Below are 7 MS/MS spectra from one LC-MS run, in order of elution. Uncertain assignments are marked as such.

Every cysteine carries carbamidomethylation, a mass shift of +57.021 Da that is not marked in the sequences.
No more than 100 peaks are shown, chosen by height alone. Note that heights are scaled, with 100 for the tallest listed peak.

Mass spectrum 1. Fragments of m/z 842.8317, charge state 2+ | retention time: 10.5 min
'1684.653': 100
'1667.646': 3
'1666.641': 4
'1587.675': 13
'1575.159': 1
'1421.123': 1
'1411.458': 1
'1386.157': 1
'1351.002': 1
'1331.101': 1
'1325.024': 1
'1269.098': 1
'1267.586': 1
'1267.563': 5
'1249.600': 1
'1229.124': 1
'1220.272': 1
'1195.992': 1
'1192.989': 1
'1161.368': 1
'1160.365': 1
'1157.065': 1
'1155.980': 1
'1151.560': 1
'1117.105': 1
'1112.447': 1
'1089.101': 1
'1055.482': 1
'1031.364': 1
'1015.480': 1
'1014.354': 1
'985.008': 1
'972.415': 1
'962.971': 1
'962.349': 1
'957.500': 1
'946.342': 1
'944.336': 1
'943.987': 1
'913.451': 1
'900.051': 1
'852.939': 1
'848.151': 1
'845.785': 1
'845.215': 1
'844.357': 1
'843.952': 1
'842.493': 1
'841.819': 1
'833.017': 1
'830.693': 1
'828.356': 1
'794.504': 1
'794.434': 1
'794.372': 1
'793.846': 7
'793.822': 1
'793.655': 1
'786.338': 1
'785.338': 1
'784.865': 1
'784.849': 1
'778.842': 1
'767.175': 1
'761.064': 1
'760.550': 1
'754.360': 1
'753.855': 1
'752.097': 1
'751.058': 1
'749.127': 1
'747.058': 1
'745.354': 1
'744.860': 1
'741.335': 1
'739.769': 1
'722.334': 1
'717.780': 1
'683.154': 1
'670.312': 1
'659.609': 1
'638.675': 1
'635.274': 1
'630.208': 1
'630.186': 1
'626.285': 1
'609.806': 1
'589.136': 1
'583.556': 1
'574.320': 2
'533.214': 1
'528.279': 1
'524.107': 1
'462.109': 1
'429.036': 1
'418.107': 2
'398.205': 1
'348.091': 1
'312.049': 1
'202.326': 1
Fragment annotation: 574.32 = y5, 1055.48 = y9, 1267.56 = y11 +PD, 717.78 = y12^2+ +S(+79.97), 418.11 = b3 +SYS(+79.97), 630.19 = b5 +PD, 944.34 = b8 +GKE, 957.50 = y9-H3PO4, 793.85 = precursor-H3PO4^2+, 1684.65 = precursor
Putative IDs:
1) SYS(+79.97)PDGKES(+79.97)PSDKK (prob. 25%)
2) S(+79.97)YSPDGKES(+79.97)PSDKK (prob. 20%)
3) SY(+79.97)SPDGKES(+79.97)PSDKK (prob. 15%)
The fragments leave the site open.

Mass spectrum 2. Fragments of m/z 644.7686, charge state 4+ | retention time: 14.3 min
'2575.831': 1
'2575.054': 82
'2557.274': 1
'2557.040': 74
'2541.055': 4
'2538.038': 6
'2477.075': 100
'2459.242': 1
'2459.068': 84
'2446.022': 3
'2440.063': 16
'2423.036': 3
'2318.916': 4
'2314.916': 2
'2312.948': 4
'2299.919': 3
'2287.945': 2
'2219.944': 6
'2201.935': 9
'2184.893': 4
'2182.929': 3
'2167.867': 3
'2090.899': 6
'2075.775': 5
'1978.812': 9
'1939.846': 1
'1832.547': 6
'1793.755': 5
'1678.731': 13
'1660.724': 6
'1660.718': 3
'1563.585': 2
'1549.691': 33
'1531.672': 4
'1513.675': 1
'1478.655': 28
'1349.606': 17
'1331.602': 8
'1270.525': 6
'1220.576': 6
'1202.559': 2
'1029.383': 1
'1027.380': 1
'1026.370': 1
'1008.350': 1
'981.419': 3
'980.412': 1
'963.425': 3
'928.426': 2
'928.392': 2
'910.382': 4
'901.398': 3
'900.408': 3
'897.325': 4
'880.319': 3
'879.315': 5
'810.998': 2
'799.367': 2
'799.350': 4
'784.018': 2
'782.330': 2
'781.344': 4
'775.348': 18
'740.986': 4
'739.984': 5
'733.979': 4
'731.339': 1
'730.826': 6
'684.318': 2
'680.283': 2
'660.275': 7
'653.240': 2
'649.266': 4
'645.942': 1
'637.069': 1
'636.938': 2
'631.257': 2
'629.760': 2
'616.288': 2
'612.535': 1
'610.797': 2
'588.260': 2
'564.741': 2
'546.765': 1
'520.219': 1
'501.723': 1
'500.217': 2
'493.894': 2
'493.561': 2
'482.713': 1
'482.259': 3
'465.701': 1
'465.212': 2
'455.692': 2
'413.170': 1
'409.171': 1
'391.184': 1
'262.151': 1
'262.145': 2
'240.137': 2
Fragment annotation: 1220.58 = y9, 610.80 = y9^2+, 1349.61 = y10 +E, 1478.66 = y11 +E, 493.56 = y11^3+, 1549.69 = y12 +A, 775.35 = y12^2+, 1678.73 = y13 +E, 660.28 = y5-H2O, 1202.56 = y9-H2O, 1331.60 = y10-H2O, 730.83 = y11-H2O^2+, 1531.67 = y12-H2O, 1660.72 = y13-H2O, 629.76 = b11-H3PO4^2+, 493.89 = y11^3+ M+1
Putative IDs:
1) S(+79.97)T(+79.97)HALDLEAEEERTRLCDDR (prob. 90%)
Modified residues: phosphorylation on S1 and phosphorylation on T2; Formula: C96H160N32O45P2S; Monoisotopic mass: 2575.0411 Da

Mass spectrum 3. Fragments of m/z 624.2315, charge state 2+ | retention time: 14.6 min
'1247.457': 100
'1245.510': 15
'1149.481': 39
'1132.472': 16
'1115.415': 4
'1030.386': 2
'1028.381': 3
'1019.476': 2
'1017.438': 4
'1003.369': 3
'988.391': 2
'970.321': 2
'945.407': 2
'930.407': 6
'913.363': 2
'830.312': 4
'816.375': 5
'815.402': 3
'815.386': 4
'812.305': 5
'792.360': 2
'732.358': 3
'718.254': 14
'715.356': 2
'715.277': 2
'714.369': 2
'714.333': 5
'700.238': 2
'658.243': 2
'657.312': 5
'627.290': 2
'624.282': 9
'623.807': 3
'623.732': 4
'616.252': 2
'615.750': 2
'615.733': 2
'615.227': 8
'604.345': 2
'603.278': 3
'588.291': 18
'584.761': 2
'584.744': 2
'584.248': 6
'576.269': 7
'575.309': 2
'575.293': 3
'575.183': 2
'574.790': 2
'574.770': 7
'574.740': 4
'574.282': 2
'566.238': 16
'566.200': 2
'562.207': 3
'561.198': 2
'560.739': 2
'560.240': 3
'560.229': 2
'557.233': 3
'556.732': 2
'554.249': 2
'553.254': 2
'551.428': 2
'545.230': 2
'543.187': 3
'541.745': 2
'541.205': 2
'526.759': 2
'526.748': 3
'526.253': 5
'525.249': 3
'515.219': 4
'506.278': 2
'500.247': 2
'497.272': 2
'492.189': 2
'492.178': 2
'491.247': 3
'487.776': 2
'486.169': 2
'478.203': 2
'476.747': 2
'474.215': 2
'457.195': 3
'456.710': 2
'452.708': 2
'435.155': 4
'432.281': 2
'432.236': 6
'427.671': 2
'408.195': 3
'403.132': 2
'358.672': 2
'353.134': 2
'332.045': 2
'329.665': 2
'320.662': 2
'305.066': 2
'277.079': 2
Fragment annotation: 491.25 = y4, 588.29 = y5 +P, 812.31 = y7 +GS(+79.97), 913.36 = y8 +T, 1028.38 = y9 +D, 1115.42 = y10 +S, 435.16 = b4, 492.18 = b5 +G, 474.22 = y4-NH3, 657.31 = y6-H3PO4, 714.33 = y7-H3PO4, 815.39 = y8-H3PO4, 408.20 = y8-H3PO4^2+, 930.41 = y9-H3PO4, 1017.44 = y10-H3PO4, 561.20 = b6-H3PO4, 658.24 = b7-H3PO4, 715.28 = b8-H3PO4, 574.74 = precursor-H3PO4^2+, 615.23 = precursor-NH3^2+, 623.73 = precursor^2+, 562.21 = b6-H3PO4 M+1, 615.73 = precursor-NH3^2+ M+1
Putative IDs:
1) MSDTGS(+79.97)PGMQR as its M+1 isotope (prob. 85%)
Modified residues: phosphorylation on S6; Formula: C44H76N15O21PS2; Monoisotopic mass: 1245.4519 Da

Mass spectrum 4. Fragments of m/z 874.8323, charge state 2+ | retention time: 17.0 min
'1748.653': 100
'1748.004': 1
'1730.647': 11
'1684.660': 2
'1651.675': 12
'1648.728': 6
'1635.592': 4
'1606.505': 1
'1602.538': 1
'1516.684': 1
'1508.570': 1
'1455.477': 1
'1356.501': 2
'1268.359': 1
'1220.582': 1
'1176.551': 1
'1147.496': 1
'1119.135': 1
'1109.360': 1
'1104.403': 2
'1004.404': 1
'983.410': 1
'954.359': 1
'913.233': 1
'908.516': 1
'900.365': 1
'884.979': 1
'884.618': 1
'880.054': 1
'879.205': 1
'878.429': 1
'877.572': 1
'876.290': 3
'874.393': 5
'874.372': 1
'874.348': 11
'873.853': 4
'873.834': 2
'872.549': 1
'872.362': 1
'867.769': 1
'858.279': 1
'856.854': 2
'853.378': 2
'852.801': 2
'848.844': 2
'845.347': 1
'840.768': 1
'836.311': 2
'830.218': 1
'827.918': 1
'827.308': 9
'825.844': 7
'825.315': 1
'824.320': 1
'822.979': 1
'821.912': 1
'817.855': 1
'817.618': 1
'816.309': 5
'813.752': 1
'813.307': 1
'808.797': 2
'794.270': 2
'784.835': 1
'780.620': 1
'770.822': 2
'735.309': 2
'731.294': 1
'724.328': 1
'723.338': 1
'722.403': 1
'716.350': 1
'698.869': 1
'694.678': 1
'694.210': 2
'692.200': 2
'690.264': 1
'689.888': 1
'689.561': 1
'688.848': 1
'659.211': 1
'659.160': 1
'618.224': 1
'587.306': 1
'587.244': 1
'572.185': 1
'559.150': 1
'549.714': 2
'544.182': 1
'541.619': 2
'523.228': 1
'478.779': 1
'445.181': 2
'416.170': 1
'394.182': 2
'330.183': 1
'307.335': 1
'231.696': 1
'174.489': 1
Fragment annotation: 394.18 = y3 +CSK, 523.23 = y4 +E, 723.34 = y6 +TV, 731.29 = y12^2+, 572.19 = b5, 913.23 = b8 +S(+79.97)SS, 1602.54 = b14, 808.80 = y14-NH3^2+, 1109.36 = b10-H2O, 544.18 = a5, 825.84 = precursor-H3PO4^2+, 1748.65 = precursor
Putative IDs:
1) DGDM(+15.99)HS(+79.97)SSLTVECSK (prob. 30%)
2) DGDM(+15.99)HSSS(+79.97)LTVECSK (prob. 15%)
3) DGDM(+15.99)HSS(+79.97)SLTVECSK (prob. 15%)
The fragments leave the site open.

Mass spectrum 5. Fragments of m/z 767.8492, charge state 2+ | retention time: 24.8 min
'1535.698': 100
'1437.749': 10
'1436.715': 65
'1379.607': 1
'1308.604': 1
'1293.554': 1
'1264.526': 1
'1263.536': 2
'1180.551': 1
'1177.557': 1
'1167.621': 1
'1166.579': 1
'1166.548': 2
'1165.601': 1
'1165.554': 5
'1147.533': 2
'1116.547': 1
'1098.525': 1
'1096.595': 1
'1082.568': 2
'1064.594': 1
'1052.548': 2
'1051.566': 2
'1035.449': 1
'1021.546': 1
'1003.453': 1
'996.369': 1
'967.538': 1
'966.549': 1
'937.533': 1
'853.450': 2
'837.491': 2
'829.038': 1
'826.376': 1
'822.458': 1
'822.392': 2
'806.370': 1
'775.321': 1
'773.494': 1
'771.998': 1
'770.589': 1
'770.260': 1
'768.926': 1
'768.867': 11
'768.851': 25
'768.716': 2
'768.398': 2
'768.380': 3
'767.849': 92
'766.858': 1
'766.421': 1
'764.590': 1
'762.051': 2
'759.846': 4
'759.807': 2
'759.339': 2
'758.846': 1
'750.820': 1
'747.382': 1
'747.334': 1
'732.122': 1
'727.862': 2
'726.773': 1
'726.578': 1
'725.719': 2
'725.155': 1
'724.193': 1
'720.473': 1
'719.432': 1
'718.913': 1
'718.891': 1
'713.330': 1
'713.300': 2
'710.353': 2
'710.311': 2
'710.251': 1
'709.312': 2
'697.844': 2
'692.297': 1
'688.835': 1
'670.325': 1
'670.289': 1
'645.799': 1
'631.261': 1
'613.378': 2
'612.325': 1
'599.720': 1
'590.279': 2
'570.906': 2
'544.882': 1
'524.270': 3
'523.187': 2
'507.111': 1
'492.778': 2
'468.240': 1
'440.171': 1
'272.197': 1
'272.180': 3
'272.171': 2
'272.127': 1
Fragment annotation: 713.30 = y5, 826.38 = y6 +L, 709.31 = b6, 822.39 = b7 +L, 645.80 = b11-H3PO4^2+, 758.85 = precursor-H2O^2+, 759.34 = precursor-NH3^2+
Putative IDs:
1) EESSYILES(+79.97)NRK (prob. 90%)
Modified residues: phosphorylation on S9; Formula: C61H100N17O27P; Monoisotopic mass: 1533.6712 Da

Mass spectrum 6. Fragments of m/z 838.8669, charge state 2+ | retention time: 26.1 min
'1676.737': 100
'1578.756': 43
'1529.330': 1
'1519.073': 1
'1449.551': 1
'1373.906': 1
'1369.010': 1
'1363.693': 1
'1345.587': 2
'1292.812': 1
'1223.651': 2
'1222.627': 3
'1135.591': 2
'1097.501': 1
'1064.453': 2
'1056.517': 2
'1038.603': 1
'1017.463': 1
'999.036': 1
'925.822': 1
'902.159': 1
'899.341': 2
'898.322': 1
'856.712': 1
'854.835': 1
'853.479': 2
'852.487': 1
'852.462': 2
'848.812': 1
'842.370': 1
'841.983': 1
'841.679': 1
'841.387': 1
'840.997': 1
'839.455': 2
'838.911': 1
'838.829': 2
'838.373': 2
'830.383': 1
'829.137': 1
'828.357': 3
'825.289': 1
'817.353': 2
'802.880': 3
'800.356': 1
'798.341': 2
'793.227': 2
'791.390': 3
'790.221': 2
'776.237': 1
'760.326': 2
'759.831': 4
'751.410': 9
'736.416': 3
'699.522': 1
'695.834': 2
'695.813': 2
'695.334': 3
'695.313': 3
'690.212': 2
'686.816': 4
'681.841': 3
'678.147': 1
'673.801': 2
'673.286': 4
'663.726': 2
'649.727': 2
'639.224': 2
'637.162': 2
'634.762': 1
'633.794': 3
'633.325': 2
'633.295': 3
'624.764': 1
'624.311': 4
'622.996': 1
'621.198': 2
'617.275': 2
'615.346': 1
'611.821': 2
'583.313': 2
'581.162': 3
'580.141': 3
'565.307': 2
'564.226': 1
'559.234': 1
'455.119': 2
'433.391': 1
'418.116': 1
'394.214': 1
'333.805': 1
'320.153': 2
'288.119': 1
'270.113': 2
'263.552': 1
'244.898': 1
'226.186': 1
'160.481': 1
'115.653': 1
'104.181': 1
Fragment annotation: 583.31 = y5, 751.41 = y7 +PA, 852.46 = y8 +T, 1222.63 = y11 +PSW, 611.82 = y11^2+, 695.31 = y12^2+ +S(+79.97), 759.83 = y13^2+ +E, 288.12 = b3 +SAE, 455.12 = b4 +S(+79.97), 825.29 = b7 +PSW, 565.31 = y5-H2O, 686.82 = y12-NH3^2+, 270.11 = b3-H2O, 621.20 = b6-H2O, 828.36 = b8-H3PO4, 1676.74 = precursor, 695.81 = y12^2+ M+1, 760.33 = y13^2+ M+1
Putative IDs:
1) SAES(+79.97)PSWTPAEHVAK (prob. 85%)
Modified residues: phosphorylation on S4; Formula: C70H106N19O27P; Monoisotopic mass: 1675.7243 Da

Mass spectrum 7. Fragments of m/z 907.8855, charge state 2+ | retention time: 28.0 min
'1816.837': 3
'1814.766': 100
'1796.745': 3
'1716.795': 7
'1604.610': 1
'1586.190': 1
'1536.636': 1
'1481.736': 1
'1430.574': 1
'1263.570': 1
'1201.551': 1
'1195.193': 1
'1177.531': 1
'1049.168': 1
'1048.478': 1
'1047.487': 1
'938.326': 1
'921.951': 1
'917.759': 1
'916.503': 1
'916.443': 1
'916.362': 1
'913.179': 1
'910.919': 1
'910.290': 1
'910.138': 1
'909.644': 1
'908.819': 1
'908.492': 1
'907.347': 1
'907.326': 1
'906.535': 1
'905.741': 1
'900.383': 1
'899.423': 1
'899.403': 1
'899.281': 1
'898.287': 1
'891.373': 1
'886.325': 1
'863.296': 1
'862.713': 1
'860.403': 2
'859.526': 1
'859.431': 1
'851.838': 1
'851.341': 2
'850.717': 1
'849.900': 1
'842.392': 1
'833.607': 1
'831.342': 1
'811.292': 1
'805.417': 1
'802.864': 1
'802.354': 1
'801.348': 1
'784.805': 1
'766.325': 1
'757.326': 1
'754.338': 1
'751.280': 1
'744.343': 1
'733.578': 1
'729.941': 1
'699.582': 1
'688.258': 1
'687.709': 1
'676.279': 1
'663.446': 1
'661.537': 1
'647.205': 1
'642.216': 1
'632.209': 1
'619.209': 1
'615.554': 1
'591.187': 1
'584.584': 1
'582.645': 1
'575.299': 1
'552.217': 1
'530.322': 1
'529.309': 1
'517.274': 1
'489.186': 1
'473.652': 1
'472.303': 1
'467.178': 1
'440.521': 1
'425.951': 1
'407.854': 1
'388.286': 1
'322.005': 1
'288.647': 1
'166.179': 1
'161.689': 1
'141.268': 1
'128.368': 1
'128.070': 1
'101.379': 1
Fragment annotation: 529.31 = y5, 859.43 = y8 +SQD, 916.44 = y9 +G, 1047.49 = y10 +M, 1263.57 = y12 +SE, 1604.61 = y15 +S(+79.97)SS, 851.34 = y16^2+ +P, 552.22 = b5, 842.39 = y8-NH3, 899.42 = y9-NH3, 802.35 = y16-H3PO4^2+, 801.35 = b8-H3PO4, 938.33 = b9-H2O, 1814.77 = precursor, 802.86 = y16-H3PO4^2+ M+1, 851.84 = y16^2+ M+1
Putative IDs:
1) LPS(+79.97)SSSEMGSQDGSPLR (prob. 30%)
2) LPSSS(+79.97)SEMGSQDGSPLR (prob. 30%)
3) LPSS(+79.97)SSEMGSQDGSPLR (prob. 25%)
The fragments leave the site open.

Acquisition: The biological source of the sample is Homo sapiens. The digestion used trypsin.